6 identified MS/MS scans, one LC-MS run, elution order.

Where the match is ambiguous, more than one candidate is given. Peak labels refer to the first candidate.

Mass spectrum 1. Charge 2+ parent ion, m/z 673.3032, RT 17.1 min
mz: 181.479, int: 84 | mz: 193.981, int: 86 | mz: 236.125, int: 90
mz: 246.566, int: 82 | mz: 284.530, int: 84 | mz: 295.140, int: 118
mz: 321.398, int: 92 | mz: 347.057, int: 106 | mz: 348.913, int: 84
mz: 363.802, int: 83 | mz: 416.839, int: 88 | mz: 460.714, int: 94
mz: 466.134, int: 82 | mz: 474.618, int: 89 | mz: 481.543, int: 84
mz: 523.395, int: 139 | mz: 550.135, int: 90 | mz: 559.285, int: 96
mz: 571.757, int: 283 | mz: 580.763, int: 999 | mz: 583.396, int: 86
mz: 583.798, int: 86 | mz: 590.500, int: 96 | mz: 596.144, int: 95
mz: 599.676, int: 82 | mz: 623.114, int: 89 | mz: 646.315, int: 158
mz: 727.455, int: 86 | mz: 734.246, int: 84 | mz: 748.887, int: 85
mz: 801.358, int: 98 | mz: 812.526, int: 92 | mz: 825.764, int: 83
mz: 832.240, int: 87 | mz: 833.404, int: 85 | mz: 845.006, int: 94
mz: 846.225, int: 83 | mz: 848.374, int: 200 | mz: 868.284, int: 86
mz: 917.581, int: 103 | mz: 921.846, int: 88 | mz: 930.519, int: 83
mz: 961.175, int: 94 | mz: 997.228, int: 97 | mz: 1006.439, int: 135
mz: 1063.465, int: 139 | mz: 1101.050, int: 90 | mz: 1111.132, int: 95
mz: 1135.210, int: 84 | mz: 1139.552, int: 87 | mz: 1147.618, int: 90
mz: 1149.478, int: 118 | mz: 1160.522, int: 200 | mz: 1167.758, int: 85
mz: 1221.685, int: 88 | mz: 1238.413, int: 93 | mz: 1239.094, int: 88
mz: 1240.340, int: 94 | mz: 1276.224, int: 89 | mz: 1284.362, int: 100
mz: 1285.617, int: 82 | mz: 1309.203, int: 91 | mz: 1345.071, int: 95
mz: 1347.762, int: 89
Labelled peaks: 559.285 -> y5; 646.315 -> y6 +S; 848.374 -> y8 +SD; 1006.439 -> y10 +SA; 1063.465 -> y11 +G; 1160.522 -> y12 +P; 580.763 -> y12²⁺; 571.757 -> y12-H2O²⁺
Top hit: NAPGSASDSPDTAR [highly likely, 90%]
Explained intensity: 30%
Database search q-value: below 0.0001
Protein match: UDP-N-acetylglucosamine diphosphorylase (CHLRE_07g345300v5, A0A2K3DKW5)
Observed mass: 1344.592 Da

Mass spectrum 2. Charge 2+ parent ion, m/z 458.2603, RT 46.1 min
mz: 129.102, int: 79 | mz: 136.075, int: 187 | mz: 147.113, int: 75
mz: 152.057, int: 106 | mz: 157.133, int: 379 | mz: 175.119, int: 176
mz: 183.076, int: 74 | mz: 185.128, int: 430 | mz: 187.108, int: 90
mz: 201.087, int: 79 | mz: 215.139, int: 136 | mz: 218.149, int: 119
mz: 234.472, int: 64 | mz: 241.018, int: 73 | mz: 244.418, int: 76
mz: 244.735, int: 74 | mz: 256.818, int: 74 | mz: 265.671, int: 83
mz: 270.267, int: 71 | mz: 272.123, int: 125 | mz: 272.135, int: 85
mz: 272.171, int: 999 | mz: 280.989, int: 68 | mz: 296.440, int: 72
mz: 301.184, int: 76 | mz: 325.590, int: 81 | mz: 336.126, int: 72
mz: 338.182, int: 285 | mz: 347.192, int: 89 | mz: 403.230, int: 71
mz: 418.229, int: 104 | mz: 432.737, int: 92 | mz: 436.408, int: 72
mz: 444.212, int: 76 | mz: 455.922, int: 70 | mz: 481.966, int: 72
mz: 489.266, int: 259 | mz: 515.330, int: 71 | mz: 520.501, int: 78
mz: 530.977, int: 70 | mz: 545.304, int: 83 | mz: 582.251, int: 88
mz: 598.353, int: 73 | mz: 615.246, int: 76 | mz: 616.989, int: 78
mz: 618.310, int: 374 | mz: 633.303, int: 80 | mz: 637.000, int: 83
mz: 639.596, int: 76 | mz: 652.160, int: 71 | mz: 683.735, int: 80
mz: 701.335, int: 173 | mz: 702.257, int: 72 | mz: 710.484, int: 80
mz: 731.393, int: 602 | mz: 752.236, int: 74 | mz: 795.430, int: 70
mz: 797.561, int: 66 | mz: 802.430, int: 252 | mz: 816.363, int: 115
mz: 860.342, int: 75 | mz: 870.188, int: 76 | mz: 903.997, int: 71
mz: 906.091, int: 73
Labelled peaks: 147.113 -> y1 +K; 218.149 -> y2 +A; 347.192 -> y3 +E; 418.229 -> y4 +A; 489.266 -> y5 +A; 618.310 -> y6 +E; 731.393 -> y7 +L; 802.430 -> y8 +A; 185.128 -> b2 +LA; 129.102 -> y1-H2O; 157.133 -> a2; 272.123 -> int(EAA)
Top hit: LALEAAEAK [almost certain, 99%]
Explained intensity: 34%
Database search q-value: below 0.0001
Protein match: EF-hand domain-containing protein (CHLRE_06g283634v5, A0A2K3DPT9)
Observed mass: 914.506 Da

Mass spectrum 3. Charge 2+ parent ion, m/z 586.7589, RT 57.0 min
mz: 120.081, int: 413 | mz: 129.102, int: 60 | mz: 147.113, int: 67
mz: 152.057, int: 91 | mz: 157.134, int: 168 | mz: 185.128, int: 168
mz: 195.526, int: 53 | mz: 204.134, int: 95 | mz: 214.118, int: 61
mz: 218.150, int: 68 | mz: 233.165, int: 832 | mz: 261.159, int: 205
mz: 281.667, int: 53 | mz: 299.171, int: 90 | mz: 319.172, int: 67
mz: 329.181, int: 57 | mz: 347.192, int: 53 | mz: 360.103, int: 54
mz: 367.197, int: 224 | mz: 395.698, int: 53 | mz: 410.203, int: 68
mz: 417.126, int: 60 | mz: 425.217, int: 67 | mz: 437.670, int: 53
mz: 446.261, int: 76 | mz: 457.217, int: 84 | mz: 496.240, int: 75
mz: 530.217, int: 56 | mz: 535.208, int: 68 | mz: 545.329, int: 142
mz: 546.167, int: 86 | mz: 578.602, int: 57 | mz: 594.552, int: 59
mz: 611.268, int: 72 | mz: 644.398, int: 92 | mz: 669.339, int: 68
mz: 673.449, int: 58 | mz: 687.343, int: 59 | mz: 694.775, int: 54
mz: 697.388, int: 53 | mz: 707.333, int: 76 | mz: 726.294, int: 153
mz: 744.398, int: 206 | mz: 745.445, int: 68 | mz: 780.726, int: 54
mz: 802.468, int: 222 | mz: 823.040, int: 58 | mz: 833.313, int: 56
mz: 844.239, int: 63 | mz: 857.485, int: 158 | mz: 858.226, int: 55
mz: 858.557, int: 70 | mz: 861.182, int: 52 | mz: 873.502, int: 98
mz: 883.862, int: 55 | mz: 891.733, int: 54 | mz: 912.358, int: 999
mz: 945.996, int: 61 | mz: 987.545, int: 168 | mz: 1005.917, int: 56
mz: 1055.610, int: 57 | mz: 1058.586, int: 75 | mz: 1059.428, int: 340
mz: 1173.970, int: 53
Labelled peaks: 147.113 -> y1 +K; 204.134 -> y2 +G; 367.197 -> y3 +Y; 496.240 -> y4 +E; 611.268 -> y5 +D; 726.294 -> y6 +D; 912.358 -> y8 +GE; 1059.428 -> y9 +F; 530.217 -> y9²⁺; 261.159 -> b2 +LF; 129.102 -> y1-H2O; 233.165 -> a2; 360.103 -> int(EDD); 417.126 -> int(GEDD); 120.081 -> Imm-F
Top hit: LFGEDDEYGK [almost certain, 99%]
Explained intensity: 48%
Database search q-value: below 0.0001
Protein match: ribose-5-phosphate isomerase (CHLRE_07g314600v5, A8I668)
Observed mass: 1171.503 Da

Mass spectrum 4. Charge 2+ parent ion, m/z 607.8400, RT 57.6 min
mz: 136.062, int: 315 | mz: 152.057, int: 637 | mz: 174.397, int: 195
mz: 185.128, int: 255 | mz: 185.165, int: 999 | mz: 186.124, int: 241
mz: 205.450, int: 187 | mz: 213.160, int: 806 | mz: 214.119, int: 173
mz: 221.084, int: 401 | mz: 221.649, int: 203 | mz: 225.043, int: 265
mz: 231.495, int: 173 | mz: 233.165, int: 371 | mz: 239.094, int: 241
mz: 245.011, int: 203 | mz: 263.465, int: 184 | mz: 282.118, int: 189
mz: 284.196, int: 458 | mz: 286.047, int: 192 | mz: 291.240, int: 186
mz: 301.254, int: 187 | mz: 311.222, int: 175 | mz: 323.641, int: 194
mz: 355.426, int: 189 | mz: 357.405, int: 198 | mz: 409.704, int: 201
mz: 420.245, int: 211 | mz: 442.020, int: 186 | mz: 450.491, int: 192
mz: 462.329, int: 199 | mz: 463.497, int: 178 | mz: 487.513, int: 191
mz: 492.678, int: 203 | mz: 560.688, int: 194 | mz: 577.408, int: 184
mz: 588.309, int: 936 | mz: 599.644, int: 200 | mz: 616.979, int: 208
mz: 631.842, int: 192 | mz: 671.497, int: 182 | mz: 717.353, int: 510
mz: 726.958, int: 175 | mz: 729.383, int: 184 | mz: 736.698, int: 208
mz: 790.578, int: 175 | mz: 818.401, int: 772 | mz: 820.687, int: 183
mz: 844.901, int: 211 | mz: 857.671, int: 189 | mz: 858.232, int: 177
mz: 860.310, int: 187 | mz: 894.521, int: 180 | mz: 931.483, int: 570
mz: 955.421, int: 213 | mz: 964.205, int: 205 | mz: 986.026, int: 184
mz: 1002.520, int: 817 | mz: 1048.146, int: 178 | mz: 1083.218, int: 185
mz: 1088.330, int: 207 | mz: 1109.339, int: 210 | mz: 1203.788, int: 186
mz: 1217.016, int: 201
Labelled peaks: 588.309 -> y5; 717.353 -> y6 +E; 818.401 -> y7 +T; 409.704 -> y7²⁺; 931.483 -> y8 +L; 1002.520 -> y9 +A; 213.160 -> b2 +VL; 284.196 -> b3 +A; 185.165 -> a2
Top hit: VLALTEPQTSR [almost certain, 99%]
Explained intensity: 34%
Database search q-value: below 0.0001
Protein match: Inositol-1-monophosphatase (CHLRE_02g085900v5, A8I8K4)
Observed mass: 1213.665 Da

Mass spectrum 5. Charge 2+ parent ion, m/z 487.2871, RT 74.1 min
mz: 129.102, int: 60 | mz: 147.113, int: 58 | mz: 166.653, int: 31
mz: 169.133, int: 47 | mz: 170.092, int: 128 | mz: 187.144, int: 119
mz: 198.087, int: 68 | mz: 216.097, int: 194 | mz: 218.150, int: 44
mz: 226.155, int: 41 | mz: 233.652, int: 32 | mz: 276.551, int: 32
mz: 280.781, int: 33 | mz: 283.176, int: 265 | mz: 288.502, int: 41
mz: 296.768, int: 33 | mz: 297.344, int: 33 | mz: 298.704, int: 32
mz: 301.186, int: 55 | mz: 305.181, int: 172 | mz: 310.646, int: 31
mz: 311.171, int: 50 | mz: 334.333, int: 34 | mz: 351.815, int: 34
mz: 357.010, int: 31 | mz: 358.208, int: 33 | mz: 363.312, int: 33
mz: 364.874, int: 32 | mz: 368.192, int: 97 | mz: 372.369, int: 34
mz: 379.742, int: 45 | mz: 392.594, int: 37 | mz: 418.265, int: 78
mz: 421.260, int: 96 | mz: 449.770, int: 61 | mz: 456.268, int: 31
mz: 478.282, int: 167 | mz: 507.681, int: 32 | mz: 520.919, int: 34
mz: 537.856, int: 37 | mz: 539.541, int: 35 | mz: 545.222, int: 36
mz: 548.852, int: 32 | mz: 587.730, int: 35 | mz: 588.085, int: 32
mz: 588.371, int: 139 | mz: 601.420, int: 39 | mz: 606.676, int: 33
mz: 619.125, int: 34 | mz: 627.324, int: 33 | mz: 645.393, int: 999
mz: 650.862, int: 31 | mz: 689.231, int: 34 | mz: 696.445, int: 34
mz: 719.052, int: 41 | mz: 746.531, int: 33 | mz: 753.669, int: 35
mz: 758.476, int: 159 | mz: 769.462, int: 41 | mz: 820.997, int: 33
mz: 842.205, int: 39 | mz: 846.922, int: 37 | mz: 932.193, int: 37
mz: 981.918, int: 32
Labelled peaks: 147.113 -> y1 +K; 218.150 -> y2 +A; 305.181 -> y3 +S; 418.265 -> y4 +L; 588.371 -> y6 +GL; 645.393 -> y7 +G; 758.476 -> y8 +L; 379.742 -> y8²⁺; 216.097 -> b3 +GGT; 129.102 -> y1-H2O; 421.260 -> y9-H2O²⁺; 449.770 -> y10-H2O²⁺; 198.087 -> b3-H2O; 311.171 -> b4-H2O; 368.192 -> b5-H2O; 478.282 -> precursor-H2O²⁺
Top hit: GGTLGGLLSAK [almost certain, 99%]
Explained intensity: 54%
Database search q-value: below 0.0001
Observed mass: 972.560 Da

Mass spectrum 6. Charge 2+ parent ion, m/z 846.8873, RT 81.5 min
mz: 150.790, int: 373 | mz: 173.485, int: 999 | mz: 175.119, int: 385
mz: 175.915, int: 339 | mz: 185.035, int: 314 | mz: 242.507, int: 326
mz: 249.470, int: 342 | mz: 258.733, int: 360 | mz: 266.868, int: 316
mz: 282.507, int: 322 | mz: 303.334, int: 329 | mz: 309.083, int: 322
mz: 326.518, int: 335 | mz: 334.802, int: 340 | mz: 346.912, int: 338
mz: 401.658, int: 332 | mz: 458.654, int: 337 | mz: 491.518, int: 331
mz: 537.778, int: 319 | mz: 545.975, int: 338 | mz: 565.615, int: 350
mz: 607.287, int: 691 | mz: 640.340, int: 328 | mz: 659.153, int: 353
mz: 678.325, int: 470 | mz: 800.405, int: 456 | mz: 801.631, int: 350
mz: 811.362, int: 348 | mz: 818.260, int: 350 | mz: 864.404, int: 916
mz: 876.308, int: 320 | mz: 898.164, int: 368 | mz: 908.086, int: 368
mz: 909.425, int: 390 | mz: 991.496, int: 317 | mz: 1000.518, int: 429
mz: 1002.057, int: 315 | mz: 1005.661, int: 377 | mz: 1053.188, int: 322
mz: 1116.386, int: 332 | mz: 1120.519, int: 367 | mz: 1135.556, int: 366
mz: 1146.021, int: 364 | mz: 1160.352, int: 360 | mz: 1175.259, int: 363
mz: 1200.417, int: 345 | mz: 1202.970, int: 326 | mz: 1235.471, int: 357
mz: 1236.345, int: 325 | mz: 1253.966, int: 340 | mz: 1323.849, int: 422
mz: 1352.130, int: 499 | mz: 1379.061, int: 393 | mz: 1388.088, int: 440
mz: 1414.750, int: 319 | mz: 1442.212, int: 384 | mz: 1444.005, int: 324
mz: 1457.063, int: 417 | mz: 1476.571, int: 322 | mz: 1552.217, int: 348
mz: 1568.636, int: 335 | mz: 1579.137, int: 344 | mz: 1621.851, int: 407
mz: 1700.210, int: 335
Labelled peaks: 175.119 -> y1 +R; 607.287 -> y5; 678.325 -> y6 +A; 864.404 -> y7 +W; 1135.556 -> y10 +ASI; 811.362 -> y16²⁺; 800.405 -> y7-CH4SO; 1000.518 -> y9-CH4SO
Top hit: AGAGGDEASIWAGDLM[Oxidation]R [highly likely, 90%]
Explained intensity: 17%
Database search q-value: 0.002
Protein match: Prokaryotic-type class I peptide chain release factors domain-containing protein (CHLRE_16g673617v5, A0A2K3CVR4)
Observed mass: 1691.760 Da

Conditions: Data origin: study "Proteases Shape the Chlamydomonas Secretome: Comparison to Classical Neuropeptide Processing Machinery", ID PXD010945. Sample from Chlamydomonas reinhardtii. Digestion was done with trypsin. MS instrument: Orbitrap Fusion.